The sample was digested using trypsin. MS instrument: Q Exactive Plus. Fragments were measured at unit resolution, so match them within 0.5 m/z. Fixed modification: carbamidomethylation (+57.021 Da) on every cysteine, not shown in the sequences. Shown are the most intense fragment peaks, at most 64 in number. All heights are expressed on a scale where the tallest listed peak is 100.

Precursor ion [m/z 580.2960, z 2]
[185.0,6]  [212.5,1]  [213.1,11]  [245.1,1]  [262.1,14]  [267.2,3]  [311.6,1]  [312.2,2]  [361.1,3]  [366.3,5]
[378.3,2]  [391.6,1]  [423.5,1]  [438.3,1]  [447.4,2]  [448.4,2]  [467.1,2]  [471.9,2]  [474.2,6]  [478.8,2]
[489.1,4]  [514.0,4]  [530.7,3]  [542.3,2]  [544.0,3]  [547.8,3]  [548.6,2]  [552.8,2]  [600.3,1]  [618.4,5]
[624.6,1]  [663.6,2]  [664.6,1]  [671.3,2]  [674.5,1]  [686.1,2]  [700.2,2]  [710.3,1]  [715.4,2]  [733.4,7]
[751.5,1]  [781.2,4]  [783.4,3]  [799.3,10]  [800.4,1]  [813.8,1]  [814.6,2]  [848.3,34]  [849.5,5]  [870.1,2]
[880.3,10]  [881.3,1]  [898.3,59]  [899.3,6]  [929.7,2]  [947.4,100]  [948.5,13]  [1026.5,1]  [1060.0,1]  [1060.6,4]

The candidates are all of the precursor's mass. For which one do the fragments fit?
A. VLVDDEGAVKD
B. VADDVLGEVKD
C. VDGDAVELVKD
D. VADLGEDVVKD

The answer is A, VLVDDEGAVKD. Tally of matched b and y ions: 19 for A, 8 for B, 10 for C and 9 for D.

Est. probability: 99%
Labelled peaks: a2 185.0, b2 213.1, y2 262.1, y3 361.1, y9^2 474.2, y5 489.1, y10^2 530.7, b5 542.3, y6 618.4, b6 671.3, a7 700.2, y7-H2O 715.4, y7 733.4, b8-H2O 781.2, b8 799.3, b8 iso1 800.4, y8 848.3, y8 iso1 849.5, b9-H2O 880.3, b9-H2O iso1 881.3, b9 898.3, b9 iso1 899.3, y9 947.4, y9 iso1 948.5, y10 1060.6